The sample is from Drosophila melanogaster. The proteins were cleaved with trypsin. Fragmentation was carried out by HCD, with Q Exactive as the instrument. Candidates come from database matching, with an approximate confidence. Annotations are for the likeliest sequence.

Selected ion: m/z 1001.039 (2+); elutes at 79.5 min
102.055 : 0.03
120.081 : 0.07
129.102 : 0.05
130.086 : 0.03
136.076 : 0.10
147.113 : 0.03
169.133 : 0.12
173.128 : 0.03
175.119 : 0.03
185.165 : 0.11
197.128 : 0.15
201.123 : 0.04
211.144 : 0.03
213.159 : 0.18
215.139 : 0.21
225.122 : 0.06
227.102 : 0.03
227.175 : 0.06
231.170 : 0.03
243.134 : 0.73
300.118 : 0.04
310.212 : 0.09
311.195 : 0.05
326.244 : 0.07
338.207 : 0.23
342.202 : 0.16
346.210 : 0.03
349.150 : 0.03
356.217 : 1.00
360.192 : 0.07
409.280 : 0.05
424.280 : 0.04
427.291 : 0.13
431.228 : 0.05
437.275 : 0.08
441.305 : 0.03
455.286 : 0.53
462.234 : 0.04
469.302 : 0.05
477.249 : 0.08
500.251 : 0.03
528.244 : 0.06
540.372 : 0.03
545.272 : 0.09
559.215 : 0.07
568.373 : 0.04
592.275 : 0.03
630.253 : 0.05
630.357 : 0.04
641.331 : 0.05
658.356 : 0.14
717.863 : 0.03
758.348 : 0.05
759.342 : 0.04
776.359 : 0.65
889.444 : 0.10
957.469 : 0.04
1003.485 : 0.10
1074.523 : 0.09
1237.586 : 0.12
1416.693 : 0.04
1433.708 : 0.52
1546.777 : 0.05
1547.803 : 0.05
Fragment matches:
102.055: a1
129.102: y1-H2O
130.086: y1-NH3
136.076: immonium Y
147.113: y1
169.133: int(PV-CO)
185.165: int(IV-CO)
197.128: int(PV)
201.123: y2-NH3
211.144: int(IP)
213.159: int(IV)
215.139: a2
225.122: b2-H2O
227.175: int(LI)
243.134: b2
300.118: int(PSD)
310.212: int(VIP)
326.244: int(LIV)
338.207: b3-H2O
346.210: y3
349.150: int(YAN)
356.217: b3
360.192: int(PVY)
409.280: int(VIPV)
427.291: a4
431.228: int(PVYA)
437.275: b4-H2O
455.286: b4
462.234: int(YANL)
477.249: y4
540.372: a5
545.272: int(PVYAN)
559.215: int(PSDMQ)
568.373: b5
592.275: y5
630.253: int(PSDMQA)
658.356: int(PVYANL)
758.348: y7-H2O
776.359: y7
889.444: y8
1003.485: y9
1074.523: y10
1237.586: y11
1416.693: y13-NH3
1433.708: y13
Matches: {"ELIVIPVYANLPSDMQAK": 0.99}
PTMs: none | Chemical formula: C91H149N21O27S | Calculated monoisotopic mass: 2000.0652 Da | Protein match: RNA helicase (l(2)37Cb, Q9VIZ3) | Protein positions: 494-511 | Protein's organism: Drosophila melanogaster | Stretches of unproven order: E1-L2, P6-V7, P12-S13, Q16-A17